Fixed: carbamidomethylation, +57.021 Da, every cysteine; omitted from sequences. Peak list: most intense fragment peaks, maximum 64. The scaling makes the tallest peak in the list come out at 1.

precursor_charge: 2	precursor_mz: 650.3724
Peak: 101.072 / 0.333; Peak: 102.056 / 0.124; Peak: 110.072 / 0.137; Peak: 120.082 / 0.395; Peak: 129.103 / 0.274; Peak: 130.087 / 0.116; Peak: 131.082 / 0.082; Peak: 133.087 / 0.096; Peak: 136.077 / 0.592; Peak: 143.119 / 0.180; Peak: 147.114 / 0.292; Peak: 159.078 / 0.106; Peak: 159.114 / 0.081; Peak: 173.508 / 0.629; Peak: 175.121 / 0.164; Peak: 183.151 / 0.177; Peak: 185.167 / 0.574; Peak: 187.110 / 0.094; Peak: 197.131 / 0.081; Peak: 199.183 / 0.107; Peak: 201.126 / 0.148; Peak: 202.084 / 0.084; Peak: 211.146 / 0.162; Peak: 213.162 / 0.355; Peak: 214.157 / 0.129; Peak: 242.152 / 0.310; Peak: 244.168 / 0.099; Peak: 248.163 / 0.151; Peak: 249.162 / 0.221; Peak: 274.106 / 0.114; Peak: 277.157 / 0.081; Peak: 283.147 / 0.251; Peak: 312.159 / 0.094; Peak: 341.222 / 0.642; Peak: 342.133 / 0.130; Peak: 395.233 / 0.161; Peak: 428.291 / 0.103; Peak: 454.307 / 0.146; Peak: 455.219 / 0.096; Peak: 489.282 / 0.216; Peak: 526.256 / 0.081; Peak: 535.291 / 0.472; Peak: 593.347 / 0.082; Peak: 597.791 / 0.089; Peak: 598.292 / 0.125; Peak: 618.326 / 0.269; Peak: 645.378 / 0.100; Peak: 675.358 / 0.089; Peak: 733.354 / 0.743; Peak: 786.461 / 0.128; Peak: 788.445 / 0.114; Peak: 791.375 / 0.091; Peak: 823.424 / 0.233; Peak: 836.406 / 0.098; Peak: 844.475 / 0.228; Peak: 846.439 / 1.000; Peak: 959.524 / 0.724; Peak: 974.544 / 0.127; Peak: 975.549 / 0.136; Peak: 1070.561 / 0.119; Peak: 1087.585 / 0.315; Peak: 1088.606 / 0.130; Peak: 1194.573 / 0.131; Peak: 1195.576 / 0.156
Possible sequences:
1) VLQIIDESNLR, probability 99%
Calculated monoisotopic mass: 1298.7194 Da; Precursor error: +8.3 ppm; Explained intensity: 48%; Backbone bonds with an ion: 7 of 10; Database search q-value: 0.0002; Taxon: Saccharomyces cerevisiae; Precursor neutral mass: 1298.730 Da; Order not shown by the fragments: V1-L2, S8-L10
Marked peaks: 175.121: y1 | 489.282: y4 | 618.326: y5 | 733.354: y6 | 846.439: y7 | 959.524: y8 | 1087.585: y9 | 213.162: b2 | 341.222: b3 | 454.307: b4 | 1070.561: y9-NH3 | 535.291: y9-H2O(2+) | 185.167: a2 | 202.084: SN internal | 214.157: LQ-CO internal | 242.152: LQ internal | 101.072: imm(Q) | 102.056: imm(E)

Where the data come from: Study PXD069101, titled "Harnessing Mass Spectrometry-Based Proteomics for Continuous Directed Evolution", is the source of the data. The sample was sourced from Saccharomyces cerevisiae. Conditions of this sample: method: nano C18 LC, Orbitrap Fusion DDA, label-free. Cleavage enzyme: trypsin. Fragment ions were generated by HCD.